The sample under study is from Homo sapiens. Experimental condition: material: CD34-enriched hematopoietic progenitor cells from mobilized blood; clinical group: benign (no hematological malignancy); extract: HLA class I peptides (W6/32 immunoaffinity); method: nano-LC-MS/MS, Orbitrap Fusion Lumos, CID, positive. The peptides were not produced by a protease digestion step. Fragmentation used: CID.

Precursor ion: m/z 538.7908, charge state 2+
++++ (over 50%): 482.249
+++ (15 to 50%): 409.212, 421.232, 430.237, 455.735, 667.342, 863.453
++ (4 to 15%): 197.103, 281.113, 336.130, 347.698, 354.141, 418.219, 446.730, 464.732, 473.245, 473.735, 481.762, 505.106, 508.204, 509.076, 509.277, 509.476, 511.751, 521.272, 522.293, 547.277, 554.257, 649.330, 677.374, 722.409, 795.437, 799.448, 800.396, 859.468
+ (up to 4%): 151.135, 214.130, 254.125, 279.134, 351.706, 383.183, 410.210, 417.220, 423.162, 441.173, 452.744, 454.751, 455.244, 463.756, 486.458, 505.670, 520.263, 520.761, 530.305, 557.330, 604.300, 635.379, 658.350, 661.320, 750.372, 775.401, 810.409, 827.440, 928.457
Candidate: GRWFGGRQI
Certainty: high
Monoisotopic mass: 1075.5675 Da; Precursor mass error: -0.5 ppm; Share of listed intensity explained: 22%; Backbone bonds with an ion: 7 of 8; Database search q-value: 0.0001; From protein: 17S U2 SnRNP complex component HTATSF1 (HTATSF1, O43719); Residues: 334-342; Measured neutral mass: 1075.567 Da; Order not shown by the fragments: G1-R2
Identified fragments: b(2)-NH3+ 197.103, b(2)+ 214.130, b(3)-NH3+ 383.183, b(7)++ 409.212, internal-FGGR 418.219, b(8)-NH3++ 464.732, b(8)++ 473.245, y(5)+ 530.305, b(4)+ 547.277, b(5)+ 604.300, b(6)+ 661.320, y(6)+ 677.374, b(7)-NH3+ 800.396, y(7)+ 863.453, b(8)-NH3+ 928.457